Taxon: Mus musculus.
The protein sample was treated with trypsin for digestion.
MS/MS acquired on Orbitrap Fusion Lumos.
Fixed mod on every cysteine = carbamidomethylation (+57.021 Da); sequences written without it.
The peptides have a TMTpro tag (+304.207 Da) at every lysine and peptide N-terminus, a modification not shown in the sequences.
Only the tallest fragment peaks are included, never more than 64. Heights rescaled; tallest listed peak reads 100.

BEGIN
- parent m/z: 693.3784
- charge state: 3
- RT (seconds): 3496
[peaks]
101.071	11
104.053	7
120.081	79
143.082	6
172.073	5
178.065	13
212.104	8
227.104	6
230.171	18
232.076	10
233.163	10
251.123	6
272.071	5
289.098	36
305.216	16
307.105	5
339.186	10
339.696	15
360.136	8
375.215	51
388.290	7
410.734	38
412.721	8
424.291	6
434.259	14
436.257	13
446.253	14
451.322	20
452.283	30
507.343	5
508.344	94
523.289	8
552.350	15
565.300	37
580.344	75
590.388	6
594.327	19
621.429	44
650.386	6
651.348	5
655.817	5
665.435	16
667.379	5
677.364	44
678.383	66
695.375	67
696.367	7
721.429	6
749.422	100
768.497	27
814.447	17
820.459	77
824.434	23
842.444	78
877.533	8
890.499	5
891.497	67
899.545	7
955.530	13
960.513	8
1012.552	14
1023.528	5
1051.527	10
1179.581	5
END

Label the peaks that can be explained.
451.322 (y1) | 508.344 (y2) | 621.429 (y3) | 768.497 (y4) | 899.545 (y5) | 434.259 (b1) | 565.300 (b2) | 678.383 (b3) | 749.422 (b4) | 820.459 (b5) | 891.497 (b6) | 1051.527 (b7) | 1179.581 (b8) | 650.386 (a3) | 721.429 (a4) | 1023.528 (a7) | 143.082 (int(AA)) | 232.076 (int(AC)) | 289.098 (int(CQ)) | 360.136 (int(ACQ)) | 101.071 (Q immonium) | 104.053 (M immonium) | 120.081 (F immonium) | 305.216 (intact tag)

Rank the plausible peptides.
* EMLAAACQMFLGK [99%]